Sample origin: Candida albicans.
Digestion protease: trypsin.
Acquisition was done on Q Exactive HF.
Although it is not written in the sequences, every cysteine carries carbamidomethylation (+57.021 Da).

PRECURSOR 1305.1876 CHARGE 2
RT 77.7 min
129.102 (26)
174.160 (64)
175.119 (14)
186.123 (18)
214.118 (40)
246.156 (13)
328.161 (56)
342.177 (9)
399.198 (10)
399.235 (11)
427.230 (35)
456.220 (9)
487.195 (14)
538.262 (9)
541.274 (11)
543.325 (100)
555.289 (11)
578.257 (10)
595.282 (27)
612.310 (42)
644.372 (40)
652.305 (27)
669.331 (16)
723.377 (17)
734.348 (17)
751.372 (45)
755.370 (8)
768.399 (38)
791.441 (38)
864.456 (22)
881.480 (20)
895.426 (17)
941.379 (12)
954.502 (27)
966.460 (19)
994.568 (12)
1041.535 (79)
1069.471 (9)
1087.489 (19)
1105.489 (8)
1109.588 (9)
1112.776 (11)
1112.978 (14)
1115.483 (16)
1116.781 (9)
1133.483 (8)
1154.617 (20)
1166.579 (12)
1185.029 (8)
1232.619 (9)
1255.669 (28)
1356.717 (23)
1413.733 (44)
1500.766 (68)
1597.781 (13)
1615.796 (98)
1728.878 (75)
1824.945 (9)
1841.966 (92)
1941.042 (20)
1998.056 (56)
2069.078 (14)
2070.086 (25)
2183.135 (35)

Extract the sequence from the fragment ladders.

The precursor sits at m/z 1305.1876 with charge 2+, so the neutral mass is 2608.361 Da.

y ladder (C-terminus first), start = water + proton (19.018):
y1 175.119: +156.101 = R
y2 246.156: +71.037 = A
y? 543.325: +297.169 = residues left unassigned
y? 644.372: +101.047 = T
y? 791.441: +147.069 = F
y? 954.502: +163.061 = Y
y? 1041.535: +87.033 = S
y? 1154.617: +113.082 = L/I
y? 1255.669: +101.052 = T
y? 1356.717: +101.048 = T
y? 1413.733: +57.016 = G
y? 1500.766: +87.033 = S
y? 1615.796: +115.030 = D
y? 1728.878: +113.082 = L/I
y? 1841.966: +113.088 = L/I
y? 1941.042: +99.076 = V
y? 1998.056: +57.014 = G
y? 2069.078: +71.022 = A
y? 2183.135: +114.057 = N
Subtracting the last y ion from MH+: 426.23 = residues left unassigned

Beginning at a proton (1.007), read the b ions from the N-terminus:
b2 214.118: +213.111 = tentatively G + R, or N + V, order unknown
b3 328.161: +114.043 = N
b4 427.230: +99.069 = V
b5 541.274: +114.044 = N
b6 612.310: +71.036 = A
b7 669.331: +57.021 = G
b8 768.399: +99.068 = V
b9 881.480: +113.081 = L/I
b10 994.568: +113.088 = L/I
b11 1109.588: +115.020 = D

Result: <213.111>NVNAGVLLDSGTTLSYFT<297.169>AR, incomplete where a mass is shown. L is written for L/I.

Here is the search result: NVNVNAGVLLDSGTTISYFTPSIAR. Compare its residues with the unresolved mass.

213.111: NV, 213.111 by calculation
297.169: PSI, 297.169 by calculation
The whole peptide comes to 2608.350 Da, against 2608.361 measured.

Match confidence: high
Matched peaks: 175.119 is y1 | 186.123 is a2 | 214.118 is b2 | 246.156 is y2 | 328.161 is b3 | 342.177 is internal-VNAG | 399.198 is internal-NVNA | 399.235 is a4 | 427.230 is b4 | 541.274 is b5 | 543.325 is y5 | 595.282 is b6-NH3 | 612.310 is b6 | 644.372 is y6 | 652.305 is b7-NH3 | 669.331 is b7 | 751.372 is b8-NH3 | 768.399 is b8 | 791.441 is y7 | 864.456 is b9-NH3 | 881.480 is b9 | 954.502 is y8 | 994.568 is b10 | 1041.535 is y9 | 1109.588 is b11 | 1154.617 is y10 | 1255.669 is y11 | 1356.717 is y12 | 1413.733 is y13 | 1500.766 is y14 | 1597.781 is y15-H2O | 1615.796 is y15 | 1728.878 is y16 | 1824.945 is y17-NH3 | 1841.966 is y17 | 1941.042 is y18 | 1998.056 is y19 | 2069.078 is y20 | 2070.086 is y20 M+1 | 2183.135 is y21